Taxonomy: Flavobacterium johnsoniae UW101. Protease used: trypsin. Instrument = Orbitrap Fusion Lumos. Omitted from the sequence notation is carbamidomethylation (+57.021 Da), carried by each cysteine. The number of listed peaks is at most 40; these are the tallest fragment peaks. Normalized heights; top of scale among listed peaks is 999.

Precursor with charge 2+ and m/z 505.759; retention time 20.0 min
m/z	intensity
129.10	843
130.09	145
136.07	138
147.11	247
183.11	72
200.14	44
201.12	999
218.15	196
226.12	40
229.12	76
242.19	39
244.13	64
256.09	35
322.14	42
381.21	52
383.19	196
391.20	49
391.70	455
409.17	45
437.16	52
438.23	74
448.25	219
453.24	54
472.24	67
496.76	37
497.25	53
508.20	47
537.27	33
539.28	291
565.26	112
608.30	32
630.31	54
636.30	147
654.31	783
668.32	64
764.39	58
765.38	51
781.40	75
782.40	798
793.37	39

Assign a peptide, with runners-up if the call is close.
1. DIKDTGYAK 0.99

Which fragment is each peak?
201.12 a2, 129.10 y1-H2O, 782.40 y7, 654.31 y6, 391.70 y7^2, 539.28 y5, 147.11 y1, 448.25 y8^2, 218.15 y2, 383.19 y7-NH3^2, 636.30 y6-H2O, 130.09 y1-NH3, 136.07 imm. Y, 229.12 b2, 438.23 y4, 472.24 b4, 244.13 int(KD), 764.39 y7-H2O, 630.31 b6, 437.16 int(DTGY), 381.21 y3, 200.14 y2-H2O, 322.14 int(TGY), 793.37 b7, 242.19 int(IK), 496.76 p-H2O^2

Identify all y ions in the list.
y1, y2, y3, y4, y5, y6, y7 and y8.